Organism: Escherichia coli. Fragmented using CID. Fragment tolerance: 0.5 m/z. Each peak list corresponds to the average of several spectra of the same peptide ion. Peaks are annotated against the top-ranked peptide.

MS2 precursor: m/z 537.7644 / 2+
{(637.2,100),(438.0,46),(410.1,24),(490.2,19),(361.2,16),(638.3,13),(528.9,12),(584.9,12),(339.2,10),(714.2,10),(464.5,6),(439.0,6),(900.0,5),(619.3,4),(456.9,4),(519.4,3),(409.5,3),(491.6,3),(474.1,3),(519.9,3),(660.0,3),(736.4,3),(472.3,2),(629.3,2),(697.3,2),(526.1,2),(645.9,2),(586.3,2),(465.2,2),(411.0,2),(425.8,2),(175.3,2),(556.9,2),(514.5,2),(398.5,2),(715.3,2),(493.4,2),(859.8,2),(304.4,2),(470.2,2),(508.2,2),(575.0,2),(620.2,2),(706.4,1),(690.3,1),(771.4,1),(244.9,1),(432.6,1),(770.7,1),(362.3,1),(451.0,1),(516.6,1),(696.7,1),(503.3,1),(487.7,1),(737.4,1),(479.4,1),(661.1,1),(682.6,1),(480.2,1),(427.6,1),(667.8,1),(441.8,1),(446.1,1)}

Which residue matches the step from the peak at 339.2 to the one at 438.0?
The difference is 98.8, which corresponds to valine (V), residue mass 99.1.

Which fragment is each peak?
361.2 [y3]; 490.2 [y4]; 637.2 [y5]; 736.4 [y6]; 339.2 [b3]; 438.0 [b4]; 714.2 [b6]; 472.3 [y4-18]; 619.3 [y5-18]; 697.3 [b6-17]; 410.1 [a4]; 528.9 [precursor-18^2+]; 362.3 [y3 iso1]; 439.0 [b4 iso1]; 638.3 [y5 iso1]; 715.3 [b6 iso1]; 737.4 [y6 iso1]

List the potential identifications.
Q[Gln->pyro-Glu]LNVFEGER
Certainty: very strong, 99%
Not ruled out: none

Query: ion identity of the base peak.
The ion y5 accounts for m/z 637.2: the last 5 residues (FEGER), charge 1+.

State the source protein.
DNA-directed RNA polymerase subunit beta' (rpoC, P0A8T7), residues 1195 to 1203.